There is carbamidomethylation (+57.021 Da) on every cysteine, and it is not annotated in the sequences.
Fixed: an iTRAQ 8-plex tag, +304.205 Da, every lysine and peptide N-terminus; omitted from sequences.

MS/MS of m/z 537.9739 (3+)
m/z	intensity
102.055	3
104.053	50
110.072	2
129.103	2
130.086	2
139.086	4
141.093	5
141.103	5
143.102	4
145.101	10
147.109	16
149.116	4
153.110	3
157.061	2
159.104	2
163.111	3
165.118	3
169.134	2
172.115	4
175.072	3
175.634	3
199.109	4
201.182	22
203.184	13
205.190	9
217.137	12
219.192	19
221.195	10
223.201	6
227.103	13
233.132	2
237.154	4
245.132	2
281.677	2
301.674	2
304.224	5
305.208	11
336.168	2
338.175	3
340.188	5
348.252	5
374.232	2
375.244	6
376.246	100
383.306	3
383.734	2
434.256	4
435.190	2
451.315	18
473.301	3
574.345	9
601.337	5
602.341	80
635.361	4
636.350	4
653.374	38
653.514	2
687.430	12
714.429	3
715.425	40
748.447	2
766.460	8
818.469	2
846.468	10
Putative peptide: APEIMLN[Deamidated]SK
Confidence in the match: near certain, 98%
PTMs: deamidation on N7; Molecular formula: C57[13C]14H122N16[15N]2O21S; Theoretical neutral mass: 1610.9163 Da; Intensity explained: 65%; Backbone bonds with an ion: 7 of 8; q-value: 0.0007; Precursor neutral mass: 1610.900 Da
Peak annotations: 451.32: y1 | 653.37: y3 | 766.46: y4 | 383.73: y4++ | 376.25: b1 | 473.30: b2 | 602.34: b3 | 715.43: b4 | 846.47: b5 | 635.36: y3-H2O | 636.35: y3-NH3 | 748.45: y4-H2O | 348.25: a1 | 574.35: a3 | 687.43: a4 | 818.47: a5 | 217.14: internal IM-CO | 227.10: internal PE | 245.13: internal IM | 102.06: imm E | 104.05: imm M

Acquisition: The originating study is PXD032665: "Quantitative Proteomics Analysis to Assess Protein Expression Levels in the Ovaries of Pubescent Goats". The sample analysed here came from Capra hircus. Conditions of this sample: strain: Anhui white goat; material: ovary; itraq mix: prepubertal and pubertal ovaries. For digestion, trypsin was used. Note that the instrument was Q Exactive HF.